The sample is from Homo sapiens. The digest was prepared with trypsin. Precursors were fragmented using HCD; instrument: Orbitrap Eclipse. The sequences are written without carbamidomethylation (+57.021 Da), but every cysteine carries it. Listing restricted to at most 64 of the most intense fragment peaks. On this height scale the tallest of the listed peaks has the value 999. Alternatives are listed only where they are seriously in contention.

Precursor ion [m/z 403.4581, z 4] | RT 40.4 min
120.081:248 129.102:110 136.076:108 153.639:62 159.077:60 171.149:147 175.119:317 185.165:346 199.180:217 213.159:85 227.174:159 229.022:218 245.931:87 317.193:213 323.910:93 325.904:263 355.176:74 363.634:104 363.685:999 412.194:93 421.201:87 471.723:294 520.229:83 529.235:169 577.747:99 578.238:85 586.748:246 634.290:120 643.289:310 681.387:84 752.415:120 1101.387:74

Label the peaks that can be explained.
175.119 y1
185.165 internal LV-CO
199.180 a2
213.159 internal LV
227.174 b2
355.176 y5-NH3(2+)
363.685 y5(2+)
412.194 y6-H2O(2+)
421.201 y6(2+)
471.723 y7(2+)
520.229 y8-H2O(2+)
529.235 y8(2+)
577.747 y9-H2O(2+)
578.238 y9-NH3(2+)
586.748 y9(2+)
634.290 y10-H2O(2+)
643.289 y10(2+)
752.415 b7-H2O

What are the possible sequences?
ILVLDDTN(deam)HERER
Assignment confidence: almost certain, 98%

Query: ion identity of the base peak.
The ion y5(2+) gives the peak at m/z 363.685; it corresponds to the last 5 residues (HERER), charge 2+.

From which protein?
2',3'-cyclic-nucleotide 3'-phosphodiesterase (CNP, P09543), residues 118 to 130.